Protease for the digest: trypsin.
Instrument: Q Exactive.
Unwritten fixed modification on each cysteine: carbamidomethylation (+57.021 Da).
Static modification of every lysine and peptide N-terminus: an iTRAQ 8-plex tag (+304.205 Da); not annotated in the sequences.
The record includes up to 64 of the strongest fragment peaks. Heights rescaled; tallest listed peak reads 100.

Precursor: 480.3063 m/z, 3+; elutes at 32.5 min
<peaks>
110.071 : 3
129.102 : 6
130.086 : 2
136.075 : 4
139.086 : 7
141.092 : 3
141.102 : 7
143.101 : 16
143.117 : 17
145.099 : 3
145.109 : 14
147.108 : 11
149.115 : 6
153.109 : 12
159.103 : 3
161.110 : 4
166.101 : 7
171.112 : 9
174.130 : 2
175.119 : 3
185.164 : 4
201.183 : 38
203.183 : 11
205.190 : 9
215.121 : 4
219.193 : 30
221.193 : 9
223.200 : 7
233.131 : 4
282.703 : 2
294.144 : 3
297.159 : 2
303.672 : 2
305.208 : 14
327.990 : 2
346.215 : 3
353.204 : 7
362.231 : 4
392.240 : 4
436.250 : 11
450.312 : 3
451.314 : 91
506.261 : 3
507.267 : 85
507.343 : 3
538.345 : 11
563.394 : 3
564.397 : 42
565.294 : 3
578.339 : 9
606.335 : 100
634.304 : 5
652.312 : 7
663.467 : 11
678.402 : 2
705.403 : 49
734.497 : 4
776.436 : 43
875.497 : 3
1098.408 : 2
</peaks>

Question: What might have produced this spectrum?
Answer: SDVVAVLK, 0.99

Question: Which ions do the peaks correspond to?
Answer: b3 606.335 | y1 451.314 | b2 507.267 | b4 705.403 | b5 776.436 | y2 564.397 | VA-CO internal 143.117 | whole tag 305.208 | y3 663.467 | VA internal 171.112 | a3 578.339 | b1 392.240 | y4 734.497 | b6 875.497 | y2++ 282.703

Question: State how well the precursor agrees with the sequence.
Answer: The theoretical value, m/z 480.3078, yields a relative error of -3.2 ppm.

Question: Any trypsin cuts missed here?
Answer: None were missed.